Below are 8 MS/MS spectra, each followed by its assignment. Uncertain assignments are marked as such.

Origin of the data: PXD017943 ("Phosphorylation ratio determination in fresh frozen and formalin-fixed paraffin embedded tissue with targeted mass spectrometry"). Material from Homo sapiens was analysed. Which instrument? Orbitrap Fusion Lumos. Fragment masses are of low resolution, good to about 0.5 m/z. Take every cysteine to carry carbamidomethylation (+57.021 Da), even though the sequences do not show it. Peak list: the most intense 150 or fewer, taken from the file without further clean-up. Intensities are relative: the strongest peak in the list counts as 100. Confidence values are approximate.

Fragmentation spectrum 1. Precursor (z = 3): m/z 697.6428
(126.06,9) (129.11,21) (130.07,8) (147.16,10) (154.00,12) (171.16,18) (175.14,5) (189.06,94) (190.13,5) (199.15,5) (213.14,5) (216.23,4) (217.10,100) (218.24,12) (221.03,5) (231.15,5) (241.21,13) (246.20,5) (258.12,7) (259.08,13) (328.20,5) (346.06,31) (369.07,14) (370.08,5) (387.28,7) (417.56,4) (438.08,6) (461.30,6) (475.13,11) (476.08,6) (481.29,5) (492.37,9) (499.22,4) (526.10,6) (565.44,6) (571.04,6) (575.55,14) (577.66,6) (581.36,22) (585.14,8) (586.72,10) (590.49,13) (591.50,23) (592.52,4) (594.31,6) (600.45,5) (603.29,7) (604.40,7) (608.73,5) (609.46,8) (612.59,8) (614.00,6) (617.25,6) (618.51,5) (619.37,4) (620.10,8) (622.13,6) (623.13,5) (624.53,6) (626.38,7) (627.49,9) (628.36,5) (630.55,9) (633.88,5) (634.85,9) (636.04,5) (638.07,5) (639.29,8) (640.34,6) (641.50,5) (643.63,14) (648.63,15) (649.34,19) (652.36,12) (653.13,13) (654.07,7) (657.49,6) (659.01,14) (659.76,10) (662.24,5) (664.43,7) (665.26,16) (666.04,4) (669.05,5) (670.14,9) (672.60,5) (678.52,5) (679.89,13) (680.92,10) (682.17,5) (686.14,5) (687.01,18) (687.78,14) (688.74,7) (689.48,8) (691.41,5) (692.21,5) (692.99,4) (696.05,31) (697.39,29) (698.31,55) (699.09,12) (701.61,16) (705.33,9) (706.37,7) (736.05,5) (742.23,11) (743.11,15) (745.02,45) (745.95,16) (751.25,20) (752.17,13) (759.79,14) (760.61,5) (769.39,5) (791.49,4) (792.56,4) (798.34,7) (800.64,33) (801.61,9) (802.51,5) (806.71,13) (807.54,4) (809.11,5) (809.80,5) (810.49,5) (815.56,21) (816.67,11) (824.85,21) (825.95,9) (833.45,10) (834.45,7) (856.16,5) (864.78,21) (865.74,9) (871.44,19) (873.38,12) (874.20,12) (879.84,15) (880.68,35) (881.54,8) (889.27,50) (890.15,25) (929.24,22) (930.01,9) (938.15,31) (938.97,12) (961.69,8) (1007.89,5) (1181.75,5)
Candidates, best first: {"SEEEQSSSS(+79.97)VKKDETNVK": "55%", "SEEEQSSS(+79.97)SVKKDETNVK": "35%", "SEEEQSS(+79.97)SSVKKDETNVK": "10%"}
Source protein: Heterogeneous nuclear ribonucleoproteins C1/C2 (HNRNPC, P07910); Protein positions: 233-250
Peak labels (best match): 129.11: y_1-H2O, 147.16: y_1, 189.06: a_2, 217.10: b_2, 246.20: y_2, 346.06: b_3, 461.30: y_4, 475.13: b_4, 585.14: b_5-H2O, 590.49: y_5, 603.29: b_5, 665.26: prec-H3PO4+++, 701.61: y_12++, 705.33: y_6, 745.02: y_13++, 751.25: b_13++, 833.45: y_7, 873.38: y_15++, 889.27: y_16-H3PO4++, 938.15: y_16++, 961.69: y_8

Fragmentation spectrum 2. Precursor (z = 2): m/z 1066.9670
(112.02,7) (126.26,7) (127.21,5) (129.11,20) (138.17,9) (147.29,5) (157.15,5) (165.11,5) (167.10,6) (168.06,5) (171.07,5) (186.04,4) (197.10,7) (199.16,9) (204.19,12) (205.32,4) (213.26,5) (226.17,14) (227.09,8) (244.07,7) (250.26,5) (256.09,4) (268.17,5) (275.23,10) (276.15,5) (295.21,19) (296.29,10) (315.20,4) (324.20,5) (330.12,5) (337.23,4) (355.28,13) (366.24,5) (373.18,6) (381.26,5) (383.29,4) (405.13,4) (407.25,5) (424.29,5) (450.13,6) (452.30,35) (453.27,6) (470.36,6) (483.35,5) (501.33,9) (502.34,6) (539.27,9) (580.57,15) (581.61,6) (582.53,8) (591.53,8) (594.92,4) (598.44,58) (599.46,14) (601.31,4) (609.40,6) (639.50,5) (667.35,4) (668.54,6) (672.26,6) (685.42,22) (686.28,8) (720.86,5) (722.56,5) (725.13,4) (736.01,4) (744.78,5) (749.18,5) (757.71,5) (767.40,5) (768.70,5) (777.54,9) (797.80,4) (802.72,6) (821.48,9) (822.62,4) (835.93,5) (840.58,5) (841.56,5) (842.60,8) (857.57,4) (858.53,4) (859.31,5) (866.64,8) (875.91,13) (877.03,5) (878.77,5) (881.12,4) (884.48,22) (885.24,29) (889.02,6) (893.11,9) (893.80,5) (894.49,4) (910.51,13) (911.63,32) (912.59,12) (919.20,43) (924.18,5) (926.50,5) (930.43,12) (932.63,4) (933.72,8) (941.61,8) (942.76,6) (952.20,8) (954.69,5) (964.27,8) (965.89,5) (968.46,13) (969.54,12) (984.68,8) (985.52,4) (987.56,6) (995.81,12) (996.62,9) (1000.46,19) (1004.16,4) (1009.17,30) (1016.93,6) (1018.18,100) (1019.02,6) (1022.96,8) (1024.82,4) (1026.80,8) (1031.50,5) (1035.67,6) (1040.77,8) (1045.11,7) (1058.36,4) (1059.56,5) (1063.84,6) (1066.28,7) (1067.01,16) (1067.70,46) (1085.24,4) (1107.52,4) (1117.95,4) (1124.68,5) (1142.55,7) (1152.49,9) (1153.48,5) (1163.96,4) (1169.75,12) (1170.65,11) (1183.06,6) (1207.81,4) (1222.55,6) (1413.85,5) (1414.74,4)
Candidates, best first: {"TPS(+79.97)PKEEDEEPESPPEKK": "90%", "T(+79.97)PSPKEEDEEPESPPEKK": "10%"}
Molecular formula: C87H138N21O39P; Source protein: Nuclear ubiquitous casein and cyclin-dependent kinase substrate 1 (NUCKS1, Q9H1E3); Protein positions: 202-219
Peak labels (best match): 129.11: y_1-H2O, 147.29: y_1, 199.16: b_2, 268.17: b_3-H3PO4, 275.23: y_2, 366.24: b_3, 483.35: y_4-H2O, 501.33: y_4, 598.44: y_5, 599.46: y_5 isotope, 685.42: y_6, 686.28: y_6 isotope, 821.48: a_7, 866.64: b_8-H3PO4, 884.48: y_15++, 894.49: y_8-NH3, 911.63: y_8, 912.59: y_8 isotope, 919.20: y_16-H3PO4++, 964.27: b_8, 1018.18: prec-H3PO4++, 1040.77: y_9, 1124.68: b_10-H3PO4, 1169.75: y_10, 1222.55: b_10

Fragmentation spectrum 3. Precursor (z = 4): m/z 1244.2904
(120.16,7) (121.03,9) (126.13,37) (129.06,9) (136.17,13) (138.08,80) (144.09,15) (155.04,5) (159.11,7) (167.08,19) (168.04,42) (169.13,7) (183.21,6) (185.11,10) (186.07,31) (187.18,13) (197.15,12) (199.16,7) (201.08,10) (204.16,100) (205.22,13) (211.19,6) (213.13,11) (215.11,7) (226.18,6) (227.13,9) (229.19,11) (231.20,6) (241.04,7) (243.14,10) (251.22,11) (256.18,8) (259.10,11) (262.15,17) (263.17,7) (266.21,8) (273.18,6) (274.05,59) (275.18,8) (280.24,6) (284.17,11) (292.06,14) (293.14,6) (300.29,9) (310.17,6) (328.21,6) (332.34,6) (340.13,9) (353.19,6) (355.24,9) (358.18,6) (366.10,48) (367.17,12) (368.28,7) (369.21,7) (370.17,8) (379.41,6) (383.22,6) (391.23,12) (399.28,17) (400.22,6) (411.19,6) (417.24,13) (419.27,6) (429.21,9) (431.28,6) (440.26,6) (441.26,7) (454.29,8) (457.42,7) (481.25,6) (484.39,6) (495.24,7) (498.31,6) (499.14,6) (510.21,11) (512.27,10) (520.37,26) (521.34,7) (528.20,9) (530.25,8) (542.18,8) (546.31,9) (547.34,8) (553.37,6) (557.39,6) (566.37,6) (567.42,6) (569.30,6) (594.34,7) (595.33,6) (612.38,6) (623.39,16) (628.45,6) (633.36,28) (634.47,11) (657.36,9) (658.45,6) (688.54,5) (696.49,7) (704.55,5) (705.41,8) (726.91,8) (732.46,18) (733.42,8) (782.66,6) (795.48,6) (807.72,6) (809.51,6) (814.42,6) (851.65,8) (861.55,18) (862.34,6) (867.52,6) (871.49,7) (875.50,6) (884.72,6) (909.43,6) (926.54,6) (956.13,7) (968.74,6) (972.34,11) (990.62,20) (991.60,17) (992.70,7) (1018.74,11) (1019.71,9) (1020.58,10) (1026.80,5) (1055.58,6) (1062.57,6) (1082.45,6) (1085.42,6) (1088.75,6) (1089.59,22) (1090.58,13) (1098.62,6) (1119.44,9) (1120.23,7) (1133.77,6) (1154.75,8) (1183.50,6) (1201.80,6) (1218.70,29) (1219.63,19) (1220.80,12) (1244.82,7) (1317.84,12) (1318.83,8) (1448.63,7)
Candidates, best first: unassigned

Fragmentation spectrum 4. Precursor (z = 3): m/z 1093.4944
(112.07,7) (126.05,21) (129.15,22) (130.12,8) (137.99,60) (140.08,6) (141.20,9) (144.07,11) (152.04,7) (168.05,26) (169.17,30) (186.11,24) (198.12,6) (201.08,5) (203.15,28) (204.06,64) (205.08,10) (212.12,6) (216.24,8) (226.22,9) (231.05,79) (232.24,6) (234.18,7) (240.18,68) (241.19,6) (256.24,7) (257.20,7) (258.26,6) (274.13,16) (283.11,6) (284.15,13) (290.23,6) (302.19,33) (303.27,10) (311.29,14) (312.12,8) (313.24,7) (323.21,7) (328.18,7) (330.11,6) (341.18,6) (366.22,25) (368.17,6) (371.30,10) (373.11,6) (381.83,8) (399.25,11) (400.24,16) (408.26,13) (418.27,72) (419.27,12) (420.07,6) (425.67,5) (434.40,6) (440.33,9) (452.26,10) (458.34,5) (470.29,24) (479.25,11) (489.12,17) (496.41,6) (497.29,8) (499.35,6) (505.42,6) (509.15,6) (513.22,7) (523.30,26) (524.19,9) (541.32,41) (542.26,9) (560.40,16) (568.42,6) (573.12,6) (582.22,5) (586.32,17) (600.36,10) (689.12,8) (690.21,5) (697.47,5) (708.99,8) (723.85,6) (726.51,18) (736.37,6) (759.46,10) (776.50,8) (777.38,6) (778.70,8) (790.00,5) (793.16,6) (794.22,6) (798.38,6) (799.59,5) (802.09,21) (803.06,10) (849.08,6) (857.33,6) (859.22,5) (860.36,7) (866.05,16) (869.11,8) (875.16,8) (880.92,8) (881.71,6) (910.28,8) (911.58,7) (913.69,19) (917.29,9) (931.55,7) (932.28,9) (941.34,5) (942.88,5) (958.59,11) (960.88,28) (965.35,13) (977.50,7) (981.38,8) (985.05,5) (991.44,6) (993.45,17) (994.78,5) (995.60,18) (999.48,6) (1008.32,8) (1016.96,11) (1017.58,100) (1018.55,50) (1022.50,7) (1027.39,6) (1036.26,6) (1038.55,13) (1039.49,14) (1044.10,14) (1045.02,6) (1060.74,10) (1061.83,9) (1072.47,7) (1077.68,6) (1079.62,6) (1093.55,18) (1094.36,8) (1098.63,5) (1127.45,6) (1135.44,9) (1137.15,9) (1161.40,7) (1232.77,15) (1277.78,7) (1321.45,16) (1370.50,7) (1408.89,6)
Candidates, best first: {"TEAPAAPAAQET(+79.97)KSDGAPASDSKPGSSEAAPSSK": "50%", "TEAPAAPAAQETKS(+79.97)DGAPASDSKPGSSEAAPSSK": "45%"}
Source protein: Brain acid soluble protein 1 (BASP1, P80723); Protein positions: 151-184
Peak labels (best match): 129.15: y_1-H2O, 203.15: a_2, 231.05: b_2, 234.18: y_2, 274.13: a_3, 284.15: b_3-H2O, 302.19: b_3, 399.25: b_4, 400.24: y_4-H2O, 418.27: y_4, 419.27: y_4 isotope, 452.26: b_5-H2O, 470.29: b_5, 523.30: b_6-H2O, 524.19: b_6-H2O isotope, 541.32: b_6, 542.26: b_6 isotope, 560.40: y_6, 776.50: y_8, 790.00: b_17-H3PO4++, 802.09: y_17++, 866.05: y_19++, 993.45: y_31+++, 999.48: y_11-H2O, 1017.58: y_11, 1018.55: y_11 isotope, 1137.15: y_24-H3PO4++, 1232.77: y_13, 1321.45: y_27++

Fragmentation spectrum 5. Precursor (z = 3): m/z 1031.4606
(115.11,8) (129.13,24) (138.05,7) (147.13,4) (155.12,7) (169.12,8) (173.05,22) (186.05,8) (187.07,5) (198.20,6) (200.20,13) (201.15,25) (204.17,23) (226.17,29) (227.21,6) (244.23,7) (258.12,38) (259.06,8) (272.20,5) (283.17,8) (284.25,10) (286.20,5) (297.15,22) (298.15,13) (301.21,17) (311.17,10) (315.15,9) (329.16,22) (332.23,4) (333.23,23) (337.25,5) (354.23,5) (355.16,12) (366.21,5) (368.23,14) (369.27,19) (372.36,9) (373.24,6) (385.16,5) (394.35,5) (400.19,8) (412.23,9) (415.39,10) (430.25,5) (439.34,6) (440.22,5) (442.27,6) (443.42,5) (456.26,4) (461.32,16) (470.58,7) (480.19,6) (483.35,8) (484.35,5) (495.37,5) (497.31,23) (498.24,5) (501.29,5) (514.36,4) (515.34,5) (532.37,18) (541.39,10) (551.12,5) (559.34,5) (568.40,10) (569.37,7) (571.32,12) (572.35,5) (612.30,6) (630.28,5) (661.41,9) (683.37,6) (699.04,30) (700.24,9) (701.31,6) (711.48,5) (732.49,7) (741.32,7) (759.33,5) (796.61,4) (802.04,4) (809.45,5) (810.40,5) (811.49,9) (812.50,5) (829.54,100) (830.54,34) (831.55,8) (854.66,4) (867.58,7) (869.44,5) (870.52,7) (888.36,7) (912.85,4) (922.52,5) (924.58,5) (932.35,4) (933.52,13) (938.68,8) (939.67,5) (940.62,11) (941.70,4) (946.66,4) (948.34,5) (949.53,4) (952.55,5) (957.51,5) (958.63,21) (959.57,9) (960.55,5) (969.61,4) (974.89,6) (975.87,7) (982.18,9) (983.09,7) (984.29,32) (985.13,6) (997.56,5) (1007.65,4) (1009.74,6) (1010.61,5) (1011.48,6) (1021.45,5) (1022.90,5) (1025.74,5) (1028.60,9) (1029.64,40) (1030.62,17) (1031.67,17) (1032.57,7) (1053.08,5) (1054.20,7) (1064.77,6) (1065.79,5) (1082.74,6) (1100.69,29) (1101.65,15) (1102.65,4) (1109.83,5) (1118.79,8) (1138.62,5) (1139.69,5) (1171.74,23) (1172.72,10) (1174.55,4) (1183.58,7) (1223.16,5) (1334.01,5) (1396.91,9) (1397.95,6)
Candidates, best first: {"AEGAATEEEGTPKES(+79.97)EPQAAAEPAEAKEGK": "55%", "AEGAATEEEGT(+79.97)PKESEPQAAAEPAEAKEGK": "40%"}
Source protein: Brain acid soluble protein 1 (BASP1, P80723); Protein positions: 26-55
Peak labels (best match): 129.13: y_1-H2O, 147.13: y_1, 201.15: b_2, 204.17: y_2, 258.12: b_3, 301.21: a_4, 311.17: b_4-H2O, 329.16: b_4, 333.23: y_3, 400.19: b_5, 415.39: y_8++, 461.32: y_4, 501.29: b_6, 514.36: y_5-H2O, 532.37: y_5, 612.30: b_7-H2O, 630.28: b_7, 661.41: y_6, 699.04: y_14++, 732.49: y_7, 741.32: b_8-H2O, 759.33: b_8, 811.49: y_8-H2O, 829.54: y_8, 830.54: y_8 isotope, 958.63: y_9, 959.57: y_9 isotope, 1100.69: y_11, 1101.65: y_11 isotope, 1118.79: y_22-H3PO4++, 1171.74: y_12, 1172.72: y_12 isotope, 1396.91: y_14

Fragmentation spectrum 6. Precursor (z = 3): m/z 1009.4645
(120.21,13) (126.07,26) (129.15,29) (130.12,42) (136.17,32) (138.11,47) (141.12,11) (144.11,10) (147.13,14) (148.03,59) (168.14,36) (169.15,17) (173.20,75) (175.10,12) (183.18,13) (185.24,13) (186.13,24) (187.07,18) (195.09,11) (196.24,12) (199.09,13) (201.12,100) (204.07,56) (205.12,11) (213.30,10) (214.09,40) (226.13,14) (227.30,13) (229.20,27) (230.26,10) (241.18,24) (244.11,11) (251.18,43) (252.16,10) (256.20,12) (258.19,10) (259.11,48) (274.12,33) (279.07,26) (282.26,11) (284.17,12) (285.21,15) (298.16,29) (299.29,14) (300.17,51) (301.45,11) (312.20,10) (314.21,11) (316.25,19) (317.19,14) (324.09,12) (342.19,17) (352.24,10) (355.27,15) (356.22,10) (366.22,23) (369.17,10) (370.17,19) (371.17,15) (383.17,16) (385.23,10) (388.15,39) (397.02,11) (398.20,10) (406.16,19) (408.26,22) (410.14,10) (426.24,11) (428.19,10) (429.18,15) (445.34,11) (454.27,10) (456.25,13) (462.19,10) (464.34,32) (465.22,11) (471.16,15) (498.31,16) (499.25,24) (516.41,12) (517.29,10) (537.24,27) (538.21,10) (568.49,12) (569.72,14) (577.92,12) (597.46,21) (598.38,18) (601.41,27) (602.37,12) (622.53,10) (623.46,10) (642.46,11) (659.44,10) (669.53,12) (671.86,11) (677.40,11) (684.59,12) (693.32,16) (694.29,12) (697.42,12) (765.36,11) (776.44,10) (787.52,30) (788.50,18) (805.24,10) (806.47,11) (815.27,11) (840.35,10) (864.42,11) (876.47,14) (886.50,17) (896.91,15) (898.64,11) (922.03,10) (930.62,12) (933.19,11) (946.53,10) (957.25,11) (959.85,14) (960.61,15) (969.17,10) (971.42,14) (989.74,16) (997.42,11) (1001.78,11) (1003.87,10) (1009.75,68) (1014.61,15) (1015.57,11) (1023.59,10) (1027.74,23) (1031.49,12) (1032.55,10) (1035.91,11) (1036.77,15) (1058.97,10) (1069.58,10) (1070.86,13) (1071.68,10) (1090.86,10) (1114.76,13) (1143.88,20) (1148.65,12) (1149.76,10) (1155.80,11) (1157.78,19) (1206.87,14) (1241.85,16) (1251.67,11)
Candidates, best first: {"SLVESVSSS(+79.97)PNKESNEEEQVWHFLGK": "50%", "SLVESVSSSPNKES(+79.97)NEEEQVWHFLGK": "35%", "SLVESVSS(+79.97)SPNKESNEEEQVWHFLGK": "10%", "SLVESVS(+79.97)SSPNKESNEEEQVWHFLGK": "5%"}
Source protein: Inorganic pyrophosphatase 2, mitochondrial (PPA2, Q9H2U2); Protein positions: 309-334
Peak labels (best match): 129.15: y_1-H2O, 130.12: y_1-NH3, 147.13: y_1, 173.20: a_2, 183.18: b_2-H2O, 186.13: y_2-H2O, 201.12: b_2, 204.07: y_2, 300.17: b_3, 429.18: b_4, 464.34: y_4, 465.22: y_4 isotope, 498.31: b_5-H2O, 601.41: y_5, 602.37: y_5 isotope, 787.52: y_6, 788.50: y_6 isotope, 886.50: y_7, 930.62: y_15++, 1014.61: y_8, 1015.57: y_8 isotope, 1069.58: b_11-H3PO4

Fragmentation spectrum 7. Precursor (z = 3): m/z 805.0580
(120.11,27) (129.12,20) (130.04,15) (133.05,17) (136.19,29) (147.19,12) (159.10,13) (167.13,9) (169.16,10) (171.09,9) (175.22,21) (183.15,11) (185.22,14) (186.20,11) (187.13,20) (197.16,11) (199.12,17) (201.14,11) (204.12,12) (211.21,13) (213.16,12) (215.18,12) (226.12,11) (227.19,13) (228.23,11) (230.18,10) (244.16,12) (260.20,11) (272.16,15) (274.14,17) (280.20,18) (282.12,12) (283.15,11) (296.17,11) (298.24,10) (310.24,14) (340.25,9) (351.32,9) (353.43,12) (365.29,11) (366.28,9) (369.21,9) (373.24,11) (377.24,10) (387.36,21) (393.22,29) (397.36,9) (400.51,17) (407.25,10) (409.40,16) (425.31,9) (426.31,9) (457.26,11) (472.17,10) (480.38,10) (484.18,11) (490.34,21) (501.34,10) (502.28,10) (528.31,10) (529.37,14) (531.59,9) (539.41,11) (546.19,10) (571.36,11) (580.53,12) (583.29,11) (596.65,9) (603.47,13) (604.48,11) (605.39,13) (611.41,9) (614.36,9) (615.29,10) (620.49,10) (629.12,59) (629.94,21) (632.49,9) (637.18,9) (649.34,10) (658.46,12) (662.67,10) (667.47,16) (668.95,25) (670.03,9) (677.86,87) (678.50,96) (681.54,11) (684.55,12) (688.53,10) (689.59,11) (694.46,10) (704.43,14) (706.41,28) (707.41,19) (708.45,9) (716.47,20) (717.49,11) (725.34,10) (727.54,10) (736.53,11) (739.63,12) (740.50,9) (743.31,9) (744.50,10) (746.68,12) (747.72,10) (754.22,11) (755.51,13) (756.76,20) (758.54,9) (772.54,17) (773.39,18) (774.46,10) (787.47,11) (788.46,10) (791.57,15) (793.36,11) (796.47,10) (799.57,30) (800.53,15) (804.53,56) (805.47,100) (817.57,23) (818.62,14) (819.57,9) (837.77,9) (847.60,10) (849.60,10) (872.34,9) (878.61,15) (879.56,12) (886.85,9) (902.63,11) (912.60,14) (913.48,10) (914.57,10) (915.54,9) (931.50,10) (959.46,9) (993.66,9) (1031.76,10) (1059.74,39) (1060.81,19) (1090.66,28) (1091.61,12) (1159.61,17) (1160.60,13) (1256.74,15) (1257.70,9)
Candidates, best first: {"AAHLPLLTIEPPS(+79.97)DSSVDLSDR": "70%", "AAHLPLLTIEPPSDS(+79.97)SVDLSDR": "20%", "AAHLPLLTIEPPSDSS(+79.97)VDLSDR": "5%"}
Source protein: IQ motif and SEC7 domain-containing protein 2 (IQSEC2, Q5JU85); Protein positions: 588-609
Peak labels (best match): 175.22: y_1, 272.16: y_2-H2O, 280.20: b_3, 377.24: y_3, 393.22: b_4, 490.34: y_4 or b_5, 603.47: b_6, 605.39: y_5, 629.12: y_11++ or y_12-H3PO4++, 677.86: y_12++, 704.43: y_6, 716.47: b_7, 717.49: b_7 isotope, 817.57: b_8, 818.62: b_8 isotope, 849.60: y_15++, 912.60: b_9-H2O, 913.48: b_9-H2O isotope, 1059.74: b_10, 1060.81: b_10 isotope, 1159.61: y_11-H3PO4

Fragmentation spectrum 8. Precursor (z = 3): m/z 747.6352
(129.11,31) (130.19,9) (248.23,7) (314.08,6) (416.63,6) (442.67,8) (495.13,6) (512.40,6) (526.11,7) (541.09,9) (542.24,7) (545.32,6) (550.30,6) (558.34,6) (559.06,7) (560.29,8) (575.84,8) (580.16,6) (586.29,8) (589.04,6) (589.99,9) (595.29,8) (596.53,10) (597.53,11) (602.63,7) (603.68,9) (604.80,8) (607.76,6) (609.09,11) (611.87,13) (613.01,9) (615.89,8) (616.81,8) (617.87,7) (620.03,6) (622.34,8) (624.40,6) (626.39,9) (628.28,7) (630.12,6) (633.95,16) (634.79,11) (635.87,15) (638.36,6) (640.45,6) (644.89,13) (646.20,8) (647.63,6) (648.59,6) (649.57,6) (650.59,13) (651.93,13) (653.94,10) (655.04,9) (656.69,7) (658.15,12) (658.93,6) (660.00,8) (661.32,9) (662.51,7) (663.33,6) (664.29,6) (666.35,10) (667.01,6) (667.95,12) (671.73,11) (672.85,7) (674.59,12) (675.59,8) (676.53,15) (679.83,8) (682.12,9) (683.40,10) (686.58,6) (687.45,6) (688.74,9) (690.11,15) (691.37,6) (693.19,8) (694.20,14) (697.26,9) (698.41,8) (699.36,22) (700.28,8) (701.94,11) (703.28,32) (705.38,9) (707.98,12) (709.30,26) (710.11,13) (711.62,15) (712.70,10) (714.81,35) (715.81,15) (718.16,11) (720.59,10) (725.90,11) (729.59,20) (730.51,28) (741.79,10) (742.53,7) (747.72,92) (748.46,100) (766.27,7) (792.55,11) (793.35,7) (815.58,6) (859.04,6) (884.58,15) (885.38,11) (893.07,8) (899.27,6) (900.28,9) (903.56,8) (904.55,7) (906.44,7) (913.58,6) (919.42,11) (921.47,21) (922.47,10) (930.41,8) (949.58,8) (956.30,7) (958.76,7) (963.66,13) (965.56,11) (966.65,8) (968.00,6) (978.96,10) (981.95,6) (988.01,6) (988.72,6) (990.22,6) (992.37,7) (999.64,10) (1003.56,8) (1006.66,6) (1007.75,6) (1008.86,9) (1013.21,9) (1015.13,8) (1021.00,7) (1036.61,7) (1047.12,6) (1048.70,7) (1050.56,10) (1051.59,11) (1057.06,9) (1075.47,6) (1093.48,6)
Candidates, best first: {"KADSSSSEEES(+79.97)SSSEEEKTK": "35%", "KADSSSSEEESSSS(+79.97)EEEKTK": "30%", "KADSSSSEEESSSSEEEKT(+79.97)K": "10%", "KADSSSSEEESSS(+79.97)SEEEKTK": "10%"}
Source protein: Nucleolar and coiled-body phosphoprotein 1 (NOLC1, Q14978); Protein positions: 420-439
Peak labels (best match): 129.11: y_1-H2O, 248.23: y_2, 596.53: y_10++, 609.09: b_11++, 714.81: prec-H3PO4+++, 884.58: b_17-H3PO4++, 921.47: b_9, 922.47: b_9 isotope, 1050.56: b_10, 1057.06: y_19++